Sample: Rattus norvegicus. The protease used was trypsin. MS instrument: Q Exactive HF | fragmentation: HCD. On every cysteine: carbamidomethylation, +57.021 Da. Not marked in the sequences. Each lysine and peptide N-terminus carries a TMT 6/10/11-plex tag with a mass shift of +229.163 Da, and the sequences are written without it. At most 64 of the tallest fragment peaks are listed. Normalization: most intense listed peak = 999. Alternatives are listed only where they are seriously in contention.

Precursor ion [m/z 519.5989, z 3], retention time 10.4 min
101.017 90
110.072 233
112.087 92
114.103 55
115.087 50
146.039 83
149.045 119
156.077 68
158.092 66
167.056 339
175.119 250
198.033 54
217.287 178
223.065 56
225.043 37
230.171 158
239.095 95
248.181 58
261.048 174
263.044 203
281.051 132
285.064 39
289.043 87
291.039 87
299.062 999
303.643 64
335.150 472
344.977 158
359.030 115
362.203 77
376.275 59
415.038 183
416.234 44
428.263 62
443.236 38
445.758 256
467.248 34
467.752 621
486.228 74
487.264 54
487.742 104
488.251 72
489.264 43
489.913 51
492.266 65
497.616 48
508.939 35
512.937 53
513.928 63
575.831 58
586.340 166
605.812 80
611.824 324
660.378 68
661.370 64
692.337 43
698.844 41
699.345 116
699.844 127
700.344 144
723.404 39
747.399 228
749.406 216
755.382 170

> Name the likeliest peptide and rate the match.
AVGEHIDRDCR, probability 98%

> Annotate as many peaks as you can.
175.119 [y1 +R] | 335.150 [y2 +C] | 303.643 [y4++ +RD] | 486.228 [y7++ +HID] | 586.340 [b4] | 723.404 [b5 +H] | 362.203 [b5++] | 611.824 [b9++] | 158.092 [y1-NH3] | 513.928 [parent-NH3+++] | 110.072 [H immonium] | 112.087 [R-NH3 immonium] | 230.171 [tag ion]

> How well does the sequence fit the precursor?
The computed m/z is 519.5982; the error is therefore +1.3 ppm.